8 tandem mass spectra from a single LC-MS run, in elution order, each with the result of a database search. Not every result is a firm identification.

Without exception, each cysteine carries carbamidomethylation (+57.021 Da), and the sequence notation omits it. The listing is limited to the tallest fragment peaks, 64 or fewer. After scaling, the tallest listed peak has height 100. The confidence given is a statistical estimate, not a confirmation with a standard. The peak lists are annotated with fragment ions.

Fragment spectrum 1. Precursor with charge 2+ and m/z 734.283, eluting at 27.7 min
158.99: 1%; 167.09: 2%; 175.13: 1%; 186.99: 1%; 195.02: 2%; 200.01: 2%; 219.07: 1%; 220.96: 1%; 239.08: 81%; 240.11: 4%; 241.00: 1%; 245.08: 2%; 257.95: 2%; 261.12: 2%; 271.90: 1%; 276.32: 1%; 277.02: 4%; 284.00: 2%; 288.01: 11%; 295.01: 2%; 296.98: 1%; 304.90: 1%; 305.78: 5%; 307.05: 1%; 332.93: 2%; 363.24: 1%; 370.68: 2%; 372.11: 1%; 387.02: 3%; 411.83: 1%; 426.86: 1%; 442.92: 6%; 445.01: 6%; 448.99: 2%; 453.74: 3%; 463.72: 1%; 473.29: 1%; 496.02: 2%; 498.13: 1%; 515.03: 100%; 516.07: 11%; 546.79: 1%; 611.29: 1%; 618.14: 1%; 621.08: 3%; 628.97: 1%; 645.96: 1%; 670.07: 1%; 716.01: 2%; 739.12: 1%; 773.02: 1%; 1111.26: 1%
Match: unidentified

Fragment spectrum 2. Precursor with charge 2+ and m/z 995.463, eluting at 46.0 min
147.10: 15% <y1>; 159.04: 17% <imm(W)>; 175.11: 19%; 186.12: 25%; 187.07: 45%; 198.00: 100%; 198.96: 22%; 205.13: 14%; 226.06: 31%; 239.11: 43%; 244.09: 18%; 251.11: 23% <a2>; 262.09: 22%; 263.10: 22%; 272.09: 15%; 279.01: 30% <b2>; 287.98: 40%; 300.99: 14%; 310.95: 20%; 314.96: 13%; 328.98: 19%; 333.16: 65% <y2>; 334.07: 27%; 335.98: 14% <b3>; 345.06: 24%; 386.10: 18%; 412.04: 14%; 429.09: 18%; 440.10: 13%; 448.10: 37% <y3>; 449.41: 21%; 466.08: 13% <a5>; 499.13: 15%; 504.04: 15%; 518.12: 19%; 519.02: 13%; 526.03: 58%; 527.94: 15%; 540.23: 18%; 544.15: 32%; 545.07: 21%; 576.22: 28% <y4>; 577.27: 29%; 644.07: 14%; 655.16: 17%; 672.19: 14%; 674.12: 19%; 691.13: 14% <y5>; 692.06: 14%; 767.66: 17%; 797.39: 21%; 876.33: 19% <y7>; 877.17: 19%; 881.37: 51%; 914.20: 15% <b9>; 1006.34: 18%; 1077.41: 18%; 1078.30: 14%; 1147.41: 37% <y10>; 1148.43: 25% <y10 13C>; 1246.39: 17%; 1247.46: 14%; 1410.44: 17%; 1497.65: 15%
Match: MM[Oxidation]GGTSYVAAEGKDKDWK
Chance of being right: 60%
Lower-ranked matches: M[Oxidation]MGGTSYVAAEGKDKDWK (prob. 40%)

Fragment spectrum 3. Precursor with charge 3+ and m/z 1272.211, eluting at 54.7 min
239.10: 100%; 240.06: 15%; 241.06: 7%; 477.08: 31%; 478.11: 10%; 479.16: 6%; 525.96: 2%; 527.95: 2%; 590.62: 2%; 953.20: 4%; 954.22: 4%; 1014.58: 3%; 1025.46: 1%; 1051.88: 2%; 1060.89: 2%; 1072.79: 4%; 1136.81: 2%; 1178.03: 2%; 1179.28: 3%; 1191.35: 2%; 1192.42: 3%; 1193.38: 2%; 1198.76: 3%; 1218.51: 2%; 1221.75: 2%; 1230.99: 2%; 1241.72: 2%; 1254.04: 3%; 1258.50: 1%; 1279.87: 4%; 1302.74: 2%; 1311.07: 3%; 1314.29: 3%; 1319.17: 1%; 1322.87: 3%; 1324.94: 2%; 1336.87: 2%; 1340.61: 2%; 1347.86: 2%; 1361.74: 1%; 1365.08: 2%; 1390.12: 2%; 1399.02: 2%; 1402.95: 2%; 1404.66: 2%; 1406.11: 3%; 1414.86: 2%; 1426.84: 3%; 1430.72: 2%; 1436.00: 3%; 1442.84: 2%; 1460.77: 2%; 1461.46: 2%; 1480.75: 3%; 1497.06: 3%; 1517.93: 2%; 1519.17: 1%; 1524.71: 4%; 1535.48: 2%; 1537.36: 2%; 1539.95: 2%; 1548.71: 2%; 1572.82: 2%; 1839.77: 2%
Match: not identified

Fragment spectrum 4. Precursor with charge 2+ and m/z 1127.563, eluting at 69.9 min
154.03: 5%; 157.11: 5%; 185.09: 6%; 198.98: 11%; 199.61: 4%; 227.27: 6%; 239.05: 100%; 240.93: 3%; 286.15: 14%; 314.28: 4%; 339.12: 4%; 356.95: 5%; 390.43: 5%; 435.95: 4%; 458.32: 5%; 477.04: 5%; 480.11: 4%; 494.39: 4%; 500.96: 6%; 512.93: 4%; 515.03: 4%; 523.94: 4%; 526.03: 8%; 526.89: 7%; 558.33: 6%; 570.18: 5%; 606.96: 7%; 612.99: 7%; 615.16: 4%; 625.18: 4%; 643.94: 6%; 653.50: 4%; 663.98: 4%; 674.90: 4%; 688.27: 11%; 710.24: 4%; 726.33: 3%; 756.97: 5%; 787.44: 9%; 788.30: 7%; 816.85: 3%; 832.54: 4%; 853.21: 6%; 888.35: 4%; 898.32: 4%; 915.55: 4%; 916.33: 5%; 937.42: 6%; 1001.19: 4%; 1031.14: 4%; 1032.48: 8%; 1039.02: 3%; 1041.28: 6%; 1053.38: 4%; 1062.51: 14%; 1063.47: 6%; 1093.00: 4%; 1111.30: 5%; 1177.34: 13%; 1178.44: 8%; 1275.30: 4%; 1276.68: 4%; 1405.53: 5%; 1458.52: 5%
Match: no peptide assigned

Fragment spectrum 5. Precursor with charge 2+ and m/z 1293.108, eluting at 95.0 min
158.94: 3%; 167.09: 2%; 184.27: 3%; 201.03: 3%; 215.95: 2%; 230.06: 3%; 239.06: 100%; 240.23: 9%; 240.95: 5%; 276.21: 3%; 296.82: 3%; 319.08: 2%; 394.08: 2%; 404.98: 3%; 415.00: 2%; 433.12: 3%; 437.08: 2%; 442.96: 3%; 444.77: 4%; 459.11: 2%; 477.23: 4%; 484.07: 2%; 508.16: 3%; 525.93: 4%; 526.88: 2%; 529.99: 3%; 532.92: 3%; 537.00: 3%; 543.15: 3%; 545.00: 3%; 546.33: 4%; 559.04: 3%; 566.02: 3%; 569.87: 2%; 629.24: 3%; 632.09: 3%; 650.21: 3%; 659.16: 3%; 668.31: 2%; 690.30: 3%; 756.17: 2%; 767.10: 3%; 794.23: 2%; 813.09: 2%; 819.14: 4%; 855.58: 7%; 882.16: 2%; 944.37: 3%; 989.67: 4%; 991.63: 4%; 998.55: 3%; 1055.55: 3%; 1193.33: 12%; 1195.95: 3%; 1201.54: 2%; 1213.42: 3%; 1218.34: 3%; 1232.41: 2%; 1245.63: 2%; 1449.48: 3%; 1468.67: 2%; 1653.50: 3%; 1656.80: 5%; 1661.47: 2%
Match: unidentified

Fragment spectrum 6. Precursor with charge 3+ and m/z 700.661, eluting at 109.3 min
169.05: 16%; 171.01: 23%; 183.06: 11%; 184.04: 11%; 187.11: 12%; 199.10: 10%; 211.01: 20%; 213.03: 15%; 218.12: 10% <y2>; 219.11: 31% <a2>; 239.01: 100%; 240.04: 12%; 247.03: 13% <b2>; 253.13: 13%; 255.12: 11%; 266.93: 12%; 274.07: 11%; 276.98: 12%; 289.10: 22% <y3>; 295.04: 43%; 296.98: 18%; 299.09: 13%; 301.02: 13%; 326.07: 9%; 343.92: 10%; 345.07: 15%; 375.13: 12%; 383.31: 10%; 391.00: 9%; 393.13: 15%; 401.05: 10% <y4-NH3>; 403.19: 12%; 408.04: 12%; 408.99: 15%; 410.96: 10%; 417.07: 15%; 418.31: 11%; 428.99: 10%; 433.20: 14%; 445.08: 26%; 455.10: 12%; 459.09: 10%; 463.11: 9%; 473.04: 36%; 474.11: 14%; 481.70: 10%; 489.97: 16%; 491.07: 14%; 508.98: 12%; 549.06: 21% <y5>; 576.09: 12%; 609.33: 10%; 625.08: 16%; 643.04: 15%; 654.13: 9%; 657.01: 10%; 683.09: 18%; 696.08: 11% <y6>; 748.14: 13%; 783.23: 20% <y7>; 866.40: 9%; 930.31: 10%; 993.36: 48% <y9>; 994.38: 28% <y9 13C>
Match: DMAGM[Oxidation]PVM[Oxidation]ELPLSFMEAAK
Chance of being right: 95%
Lower-ranked matches: none found

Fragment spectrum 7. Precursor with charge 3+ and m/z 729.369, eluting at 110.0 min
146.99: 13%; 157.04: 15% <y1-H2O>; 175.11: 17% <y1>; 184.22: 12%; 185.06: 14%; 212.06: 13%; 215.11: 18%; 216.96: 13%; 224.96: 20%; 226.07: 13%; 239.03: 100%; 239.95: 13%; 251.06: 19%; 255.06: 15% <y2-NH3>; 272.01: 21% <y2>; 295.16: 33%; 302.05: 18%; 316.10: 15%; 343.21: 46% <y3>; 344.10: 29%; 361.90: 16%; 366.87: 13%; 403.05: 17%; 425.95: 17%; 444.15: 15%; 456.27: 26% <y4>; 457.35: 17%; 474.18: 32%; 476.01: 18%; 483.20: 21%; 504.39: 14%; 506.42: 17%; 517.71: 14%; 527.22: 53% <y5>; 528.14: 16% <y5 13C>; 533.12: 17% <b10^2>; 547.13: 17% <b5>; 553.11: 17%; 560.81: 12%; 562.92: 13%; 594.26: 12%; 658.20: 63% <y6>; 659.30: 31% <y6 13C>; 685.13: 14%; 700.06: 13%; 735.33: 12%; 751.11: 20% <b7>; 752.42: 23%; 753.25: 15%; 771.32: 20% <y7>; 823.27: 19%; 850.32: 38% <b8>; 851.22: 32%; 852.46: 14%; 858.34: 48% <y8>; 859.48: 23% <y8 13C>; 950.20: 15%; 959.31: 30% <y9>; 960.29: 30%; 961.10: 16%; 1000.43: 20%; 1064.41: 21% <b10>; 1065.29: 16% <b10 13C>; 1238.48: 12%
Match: ARM[Oxidation]GDFGVVDYTSLMALAPR
Chance of being right: 99%
Lower-ranked matches: none found

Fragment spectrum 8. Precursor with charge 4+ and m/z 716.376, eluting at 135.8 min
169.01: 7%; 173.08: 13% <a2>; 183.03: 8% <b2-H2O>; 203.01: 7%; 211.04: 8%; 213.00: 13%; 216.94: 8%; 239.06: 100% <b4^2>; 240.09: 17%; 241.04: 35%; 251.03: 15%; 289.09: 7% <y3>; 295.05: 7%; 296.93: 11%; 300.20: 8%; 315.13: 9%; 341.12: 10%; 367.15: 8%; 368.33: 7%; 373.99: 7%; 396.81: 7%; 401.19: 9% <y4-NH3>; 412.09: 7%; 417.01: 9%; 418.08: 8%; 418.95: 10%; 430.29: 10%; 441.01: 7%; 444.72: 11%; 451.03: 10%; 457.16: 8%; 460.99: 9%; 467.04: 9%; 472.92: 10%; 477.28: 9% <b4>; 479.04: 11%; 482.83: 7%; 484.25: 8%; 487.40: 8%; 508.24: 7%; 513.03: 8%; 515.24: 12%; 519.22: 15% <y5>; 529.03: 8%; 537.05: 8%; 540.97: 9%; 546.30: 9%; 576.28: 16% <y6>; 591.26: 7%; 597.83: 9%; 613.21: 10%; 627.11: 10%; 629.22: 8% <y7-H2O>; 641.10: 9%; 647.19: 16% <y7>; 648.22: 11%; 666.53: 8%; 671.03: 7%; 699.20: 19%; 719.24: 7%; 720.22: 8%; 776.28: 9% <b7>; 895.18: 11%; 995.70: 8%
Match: LSM[Oxidation]ESVLVTVTATMTHGSALVAAGTEAAK
Chance of being right: 80%
Lower-ranked matches: LSMESVLVTVTATM[Oxidation]THGSALVAAGTEAAK (prob. 10%)

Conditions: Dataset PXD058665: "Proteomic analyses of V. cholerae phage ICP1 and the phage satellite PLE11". The study covers Vibrio cholerae O1 biovar El Tor str. N16961 and Vibrio phage ICP1_2006_E. The sample: strain: ICP1_2006_Dha_E deltaCRISPR deltacas2-3; material: purified ICP1 virions; genotype: PLE-negative host; treatment: infection with ICP1_2006_Dha_E deltaCRISPR deltacas2-3 at MOI 2.5. Protease used: trypsin. Peptides were fragmented with HCD and the spectra were recorded on Orbitrap Fusion Lumos. The fragment scans are low resolution (about ±0.5 m/z).